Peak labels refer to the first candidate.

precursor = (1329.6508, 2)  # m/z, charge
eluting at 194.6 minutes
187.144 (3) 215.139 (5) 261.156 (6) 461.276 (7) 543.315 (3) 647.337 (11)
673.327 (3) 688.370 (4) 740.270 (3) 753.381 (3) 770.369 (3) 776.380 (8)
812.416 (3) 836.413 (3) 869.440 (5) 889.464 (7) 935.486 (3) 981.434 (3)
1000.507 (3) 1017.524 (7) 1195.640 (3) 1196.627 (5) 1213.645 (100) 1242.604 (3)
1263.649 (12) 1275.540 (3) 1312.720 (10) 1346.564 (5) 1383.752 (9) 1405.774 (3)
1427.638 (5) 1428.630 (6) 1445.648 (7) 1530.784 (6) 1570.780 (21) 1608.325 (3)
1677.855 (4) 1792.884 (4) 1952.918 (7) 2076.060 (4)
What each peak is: a_2 (187.144) | b_2 (215.139) | y_2 (261.156) | y_4 (461.276) | b_5 (543.315) | y_6 (647.337) | b_6-H2O (688.370) | y_7 (776.380) | y_8 (889.464) | b_8 (981.434) | y_9 (1017.524) | y_11-H2O (1195.640) | y_11-NH3 (1196.627) | y_11 (1213.645) | b_10 (1275.540) | y_12 (1312.720) | y_13 (1383.752) | b_12-H2O (1427.638) | b_12-NH3 (1428.630) | b_12 (1445.648) | y_14 (1530.784) | y_15 (1677.855) | y_16 (1792.884) | y_17 (1952.918)
Putative peptide: TLINTYC[Carbamidomethyl]DFM[Oxidation]AVPVQLEGETVNK
Posterior probability: 0.99
Mods: carbamidomethylation on C7 and oxidation on M10
Elemental formula: C116H184N28O39S2
Precursor error: +5.8 ppm
Bond coverage: 15 of 22
Neutral mass: 2657.287 Da

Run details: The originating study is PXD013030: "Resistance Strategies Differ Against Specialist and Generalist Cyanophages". Conditions of this sample: organism: Synechococcus; treatment: cyanophage infection. The proteins were cleaved with trypsin. Fragmentation by HCD; spectra measured on Q Exactive.